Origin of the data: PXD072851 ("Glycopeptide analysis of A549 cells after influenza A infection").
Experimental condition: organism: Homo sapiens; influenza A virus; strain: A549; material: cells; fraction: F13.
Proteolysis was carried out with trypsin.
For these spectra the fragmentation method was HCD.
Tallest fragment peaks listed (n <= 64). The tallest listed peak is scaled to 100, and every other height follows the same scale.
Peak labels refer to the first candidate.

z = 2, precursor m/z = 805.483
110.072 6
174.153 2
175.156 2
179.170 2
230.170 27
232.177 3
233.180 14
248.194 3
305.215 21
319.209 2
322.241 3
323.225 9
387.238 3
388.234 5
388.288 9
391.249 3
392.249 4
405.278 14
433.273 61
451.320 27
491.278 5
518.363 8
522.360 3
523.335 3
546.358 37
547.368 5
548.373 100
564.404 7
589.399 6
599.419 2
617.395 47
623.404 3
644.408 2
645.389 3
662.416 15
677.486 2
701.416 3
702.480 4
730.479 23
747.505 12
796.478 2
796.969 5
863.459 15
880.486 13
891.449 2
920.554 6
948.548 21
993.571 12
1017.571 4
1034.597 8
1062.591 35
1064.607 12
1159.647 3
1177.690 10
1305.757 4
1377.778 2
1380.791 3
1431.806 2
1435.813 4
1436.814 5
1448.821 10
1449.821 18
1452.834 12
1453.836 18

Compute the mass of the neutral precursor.
From (m/z − 1.00728) × 2 we get 1608.951 Da.

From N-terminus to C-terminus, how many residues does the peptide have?
Residue count: 8.

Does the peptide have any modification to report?
Yes: a TMTpro tag on the N-terminus, dioxidation on W5 and a TMTpro tag on K8.

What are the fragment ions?
y(1)+ (451.320) | y(2)+ (548.373) | y(3)+ (662.416) | y(4)+ (880.486) | y(5)+ (993.571) | y(6)+ (1064.607) | y(7)+ (1177.690) | b(1)+ (433.273) | b(2)+ (546.358) | b(3)+ (617.395) | b(4)+ (730.479) | b(5)+ (948.548) | b(6)+ (1062.591) | b(7)+ (1159.647) | y(3)-H2O+ (644.408) | y(3)-NH3+ (645.389) | y(4)-NH3+ (863.459) | a(1)+ (405.278) | a(2)+ (518.363) | a(3)+ (589.399) | a(4)+ (702.480) | a(5)+ (920.554) | a(6)+ (1034.597) | precursor-H2O++ (796.478) | precursor-NH3++ (796.969) | tag ion (305.215)

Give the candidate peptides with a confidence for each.
[TMTpro]-QLALW[Dioxidation]NPK[TMTpro] (fairly high)

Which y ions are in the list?
y1, y2, y3, y4, y5, y6 and y7.

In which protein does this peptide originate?
Coronin-1C (CORO1C, Q9ULV4, Homo sapiens), residues 244 to 251.

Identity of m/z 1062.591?
That peak, m/z 1062.591, is b(6)+: the first 6 residues (QLALWN), charge 1+.

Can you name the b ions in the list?
b1, b2, b3, b4, b5, b6 and b7.